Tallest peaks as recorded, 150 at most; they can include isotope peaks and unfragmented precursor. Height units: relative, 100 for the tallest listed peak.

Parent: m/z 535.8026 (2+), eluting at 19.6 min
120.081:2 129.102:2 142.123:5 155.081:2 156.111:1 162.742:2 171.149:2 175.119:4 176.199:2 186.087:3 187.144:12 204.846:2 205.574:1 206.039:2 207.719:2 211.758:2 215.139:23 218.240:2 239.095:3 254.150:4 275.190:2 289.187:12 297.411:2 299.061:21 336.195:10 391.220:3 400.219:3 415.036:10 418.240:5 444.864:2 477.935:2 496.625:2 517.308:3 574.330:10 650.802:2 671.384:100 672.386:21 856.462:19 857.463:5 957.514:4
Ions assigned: 175.119 = y1 +R, 418.240 = y4 +AAT, 517.308 = y5 +V, 574.330 = y6 +G, 671.384 = y7 +P, 336.195 = y7 2+, 856.462 = y9 +GQ, 957.514 = y10 +T, 215.139 = b2 +LT, 400.219 = b4 +GQ, 391.220 = y8-H2O 2+, 254.150 = b3-H2O, 187.144 = a2, 155.081 = internal-PG, 186.087 = internal-GQ, 672.386 = y7 M+1, 857.463 = y9 M+1
Interpretation: LTGQPGVAATR
Reliability: 99%
Other contenders: n/a
Modified residues: none
Formula: C45H79N15O15
Monoisotopic mass: 1069.5880 Da
Precursor error: +2.5 ppm
Intensity explained: 73%
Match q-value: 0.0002
Measured neutral mass: 1069.591 Da
Residues whose order the peaks leave open: G3-Q4, A8-T10

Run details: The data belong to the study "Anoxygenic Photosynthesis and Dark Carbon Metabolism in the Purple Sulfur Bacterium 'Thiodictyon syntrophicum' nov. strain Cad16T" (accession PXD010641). The sample analysed here came from Candidatus Thiodictyon syntrophicum str. Cad16. Cell pellets lysed in sodium deoxycholate, sonicated, digested with iST kit; nanoLC C18 column, Q Exactive DDA, label-free quantification with MaxQuant. The sample: strain: Cad16T; genome: GCA_002813775.1; material: cells from in situ dialysis bag culture; medium: autotrophic Pfennig's medium II; setting: Lake Cadagno chemocline, in situ. Digestion of the proteins employed trypsin. The instrument in this experiment was Q Exactive; ions were fragmented by HCD.